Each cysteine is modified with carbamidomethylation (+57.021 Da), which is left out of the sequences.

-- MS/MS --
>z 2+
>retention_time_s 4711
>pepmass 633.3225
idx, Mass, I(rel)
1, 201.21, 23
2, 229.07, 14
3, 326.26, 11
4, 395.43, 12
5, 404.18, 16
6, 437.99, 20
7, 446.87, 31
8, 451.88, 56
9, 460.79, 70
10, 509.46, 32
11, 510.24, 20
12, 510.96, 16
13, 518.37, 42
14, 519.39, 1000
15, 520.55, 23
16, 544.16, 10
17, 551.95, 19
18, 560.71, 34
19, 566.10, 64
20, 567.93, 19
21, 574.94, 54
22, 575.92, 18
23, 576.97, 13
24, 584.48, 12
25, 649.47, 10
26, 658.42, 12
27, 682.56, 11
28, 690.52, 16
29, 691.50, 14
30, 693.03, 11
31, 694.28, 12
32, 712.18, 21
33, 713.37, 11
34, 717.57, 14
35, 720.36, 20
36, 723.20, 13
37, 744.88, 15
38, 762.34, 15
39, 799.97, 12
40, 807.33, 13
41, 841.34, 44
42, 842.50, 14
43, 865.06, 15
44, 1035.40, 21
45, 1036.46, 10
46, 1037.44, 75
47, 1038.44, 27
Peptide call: DIPVEQHESLV
Probability: 99%
Mods: none | Molecular formula: C55H88N14O20 | Monoisotopic mass: 1264.6299 Da | Share of listed intensity explained: 60% | Bond coverage: 4 of 10 | Protein's organism: Schizosaccharomyces pombe | Order taken from the database: D1-I2, P3-V4, Q6-S9, L10-V11
Matched peaks:
519.39 y(9)^2+
1037.44 y(9)
841.34 y(7)
1038.44 y(9) isotope
1035.40 b(9)
712.18 y(6)
842.50 y(7) isotope
713.37 y(6) isotope
1036.46 b(9) isotope

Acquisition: Species: Schizosaccharomyces pombe OY26. Enzyme: Asp-N. The measurements used LTQ Orbitrap Elite as the mass spectrometer and CID for fragmentation. Fragment m/z values are accurate only to about 0.5.